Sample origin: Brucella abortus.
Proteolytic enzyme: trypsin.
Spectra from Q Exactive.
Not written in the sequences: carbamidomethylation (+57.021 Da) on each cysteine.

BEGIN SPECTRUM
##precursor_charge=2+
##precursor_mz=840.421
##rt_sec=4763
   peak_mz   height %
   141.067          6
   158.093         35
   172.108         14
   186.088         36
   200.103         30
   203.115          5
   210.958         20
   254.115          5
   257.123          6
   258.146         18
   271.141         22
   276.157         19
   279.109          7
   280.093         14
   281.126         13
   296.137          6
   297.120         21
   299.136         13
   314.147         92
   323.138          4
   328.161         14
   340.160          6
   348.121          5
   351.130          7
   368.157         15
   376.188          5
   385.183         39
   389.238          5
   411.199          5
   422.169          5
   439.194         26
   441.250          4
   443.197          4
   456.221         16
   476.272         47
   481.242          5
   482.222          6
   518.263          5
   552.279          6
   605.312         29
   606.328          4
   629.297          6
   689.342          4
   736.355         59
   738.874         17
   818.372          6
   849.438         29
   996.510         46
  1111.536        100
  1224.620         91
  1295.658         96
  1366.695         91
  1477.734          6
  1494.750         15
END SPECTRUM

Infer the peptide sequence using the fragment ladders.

Precursor m/z 840.421 at 2+ works out to 1678.827 Da neutral mass.

In the y series, reading runs from the C-terminus and begins at water plus a proton (19.018):
y2 276.157: +257.139 = maybe E + K, or R + T; order not shown
y3 389.238: +113.081 = L/I
y4 476.272: +87.034 = S
y5 605.312: +129.040 = E
y6 736.355: +131.043 = M
y7 849.438: +113.083 = L/I
y8 996.510: +147.072 = F
y9 1111.536: +115.026 = D
y10 1224.620: +113.084 = L/I
y11 1295.658: +71.038 = A
y12 1366.695: +71.037 = A
y13 1494.750: +128.055 = Q
From the final y ion to the whole peptide (MH+): 185.08 = maybe A + N, or G + Q; order not shown

b series, N-terminal residue first, counted from a proton (1.007):
b2 186.088: +185.081 = maybe A + N, or G + Q; order not shown
b3 314.147: +128.059 = Q
b4 385.183: +71.036 = A
b5 456.221: +71.038 = A

These steps get as far as [185.081 Da]QAALDFLMESL[257.139 Da], leaving the gaps open. Leu and Ile weigh the same, so both are written L.

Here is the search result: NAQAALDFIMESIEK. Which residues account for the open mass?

Gap 185.081 -> NA (185.080)
Gap 257.139 -> EK (257.138)
Calculated mass 1678.824 Da; observed 1678.827 Da.

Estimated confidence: very strong, 99%
Labelled peaks:
1111.54: y(9)
1295.66: y(11)
314.15: b(3)
1224.62: y(10)
1366.70: y(12)
736.36: y(6)
476.27: y(4)
996.51: y(8)
385.18: b(4)
186.09: b(2)
158.09: a(2)
200.10: internal AQ
849.44: y(7)
605.31: y(5)
439.19: b(5)-NH3
271.14: internal AQA
297.12: b(3)-NH3
276.16: y(2)
258.15: y(2)-H2O
738.87: y(13)-H2O++
456.22: b(5)
1494.75: y(13)
368.16: b(4)-NH3
172.11: internal AQ-CO
296.14: b(3)-H2O
1477.73: y(13)-NH3
552.28: b(6)-NH3
376.19: internal LDF
348.12: internal MES
389.24: y(3)